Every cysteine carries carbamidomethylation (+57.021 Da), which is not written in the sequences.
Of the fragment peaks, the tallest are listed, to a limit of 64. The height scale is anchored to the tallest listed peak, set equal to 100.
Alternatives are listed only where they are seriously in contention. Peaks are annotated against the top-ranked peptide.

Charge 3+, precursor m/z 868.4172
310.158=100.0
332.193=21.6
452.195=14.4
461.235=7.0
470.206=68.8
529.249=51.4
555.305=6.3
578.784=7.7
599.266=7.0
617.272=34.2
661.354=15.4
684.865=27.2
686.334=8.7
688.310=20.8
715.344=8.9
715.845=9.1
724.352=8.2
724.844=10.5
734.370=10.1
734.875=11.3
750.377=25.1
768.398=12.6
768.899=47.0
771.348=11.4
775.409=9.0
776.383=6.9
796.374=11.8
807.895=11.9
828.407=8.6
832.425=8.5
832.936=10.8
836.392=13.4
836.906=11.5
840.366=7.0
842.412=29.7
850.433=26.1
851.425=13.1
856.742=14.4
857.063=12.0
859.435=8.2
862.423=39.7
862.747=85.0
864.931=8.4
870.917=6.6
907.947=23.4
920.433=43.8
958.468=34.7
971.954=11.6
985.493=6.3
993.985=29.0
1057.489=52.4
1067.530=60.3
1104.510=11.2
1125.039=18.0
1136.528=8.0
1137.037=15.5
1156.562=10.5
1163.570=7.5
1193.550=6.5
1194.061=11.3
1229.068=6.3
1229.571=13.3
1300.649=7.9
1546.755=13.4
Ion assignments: 332.193: y3, 452.195: b2-18, 461.235: y4, 470.206: b2, 529.249: y10(2+), 578.784: y11(2+), 599.266: b3-18, 617.272: b3, 661.354: y6, 686.334: y13(2+), 688.310: b4, 715.344: b11-18(2+), 715.845: b11-17(2+), 724.352: b11(2+), 750.377: y14(2+), 771.348: b5-18, 776.383: y7, 807.895: y15(2+), 842.412: b13(2+), 862.423: precursor-18(3+), 862.747: precursor-17(3+), 870.917: b14(2+), 907.947: y17(2+), 920.433: y9, 958.468: y18(2+), 971.954: b16(2+), 985.493: y19-17(2+), 993.985: y19(2+), 1057.489: y10, 1067.530: y20(2+), 1104.510: b8, 1125.039: y21(2+), 1136.528: b19(2+), 1137.037: b19(2+) iso1, 1156.562: y11, 1193.550: b20(2+), 1194.061: b20(2+) iso1, 1229.068: b21(2+), 1229.571: b21(2+) iso1, 1546.755: b12
Proposed peptide: K[Biotin]DFATSIDKNTVHGSDSLENAK - 0.90
PTMs: biotinylation on K1 | Precursor mass error: -1.4 ppm | Cleavages seen: 18 of 21 | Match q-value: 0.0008 | Organism: Myxococcus xanthus | Measured neutral mass: 2602.230 Da

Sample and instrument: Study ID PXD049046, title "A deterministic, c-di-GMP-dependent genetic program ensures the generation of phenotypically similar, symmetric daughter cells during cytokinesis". Species of origin: Myxococcus xanthus. The sample: material: cells; treatment: biotin 100 µM and cephalexin 35 µg/ml; time: 4 h; medium: 1% CTT liquid medium; extract: streptavidin enrichment of biotinylated proteins, on-bead tryptic digest. The peptides come from proteins digested with trypsin. The spectra come from Orbitrap Exploris 480, and fragmentation was by HCD.